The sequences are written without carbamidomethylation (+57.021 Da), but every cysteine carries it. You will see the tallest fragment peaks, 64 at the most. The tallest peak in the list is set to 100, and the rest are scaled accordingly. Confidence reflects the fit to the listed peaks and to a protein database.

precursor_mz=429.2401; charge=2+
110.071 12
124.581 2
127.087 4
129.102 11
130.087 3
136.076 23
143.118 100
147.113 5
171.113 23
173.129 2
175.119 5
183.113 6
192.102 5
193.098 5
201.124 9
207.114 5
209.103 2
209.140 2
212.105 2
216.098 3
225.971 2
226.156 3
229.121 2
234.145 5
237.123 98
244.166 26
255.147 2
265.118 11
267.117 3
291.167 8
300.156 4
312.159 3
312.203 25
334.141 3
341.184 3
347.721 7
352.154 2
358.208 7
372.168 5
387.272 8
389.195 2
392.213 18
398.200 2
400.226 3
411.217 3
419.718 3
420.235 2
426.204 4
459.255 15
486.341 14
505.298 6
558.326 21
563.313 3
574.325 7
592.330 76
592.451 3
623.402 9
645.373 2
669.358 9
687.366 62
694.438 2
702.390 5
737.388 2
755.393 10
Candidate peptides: {"GIEVTNPK": "very strong"}
Modified residues: none; Elemental formula: C37H64N10O13; Error: +0.3 ppm; Cleavages seen: 6 of 7; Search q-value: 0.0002; Order not fixed by the main ion series: G1-I2
Fragment annotation:
129.102	y1-18
130.087	y1-17
143.118	a2
147.113	y1
171.113	b2
173.129	internal VT-28
183.113	internal VT-18
201.124	internal VT
212.105	internal NP
216.098	internal TN
226.156	y2-18
229.121	internal EV
244.166	y2
300.156	b3
341.184	y3-17
358.208	y3
392.213	y7-17(2+)
420.235	precursor-18(2+)
459.255	y4
558.326	y5
669.358	y6-18
687.366	y6
Probable co-eluting peptide: TYSLTGSK [z=2] - y2 234.145, b2 265.118, y3 291.167, y5 505.298, y6 592.330, y7 755.393

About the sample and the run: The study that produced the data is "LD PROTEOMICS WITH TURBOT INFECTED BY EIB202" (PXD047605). This one is from Scophthalmus maximus. Liver homogenised in sucrose buffer, lipid droplets purified by ultracentrifugation and washing, proteins extracted; 4D label-free LC-MS/MS on Q Exactive HF. Recorded for this sample: material: liver lipid droplets; time: 48 hours post-injection; treatment: PBS injection (control). Protease used: trypsin. These are HCD spectra acquired on Q Exactive HF.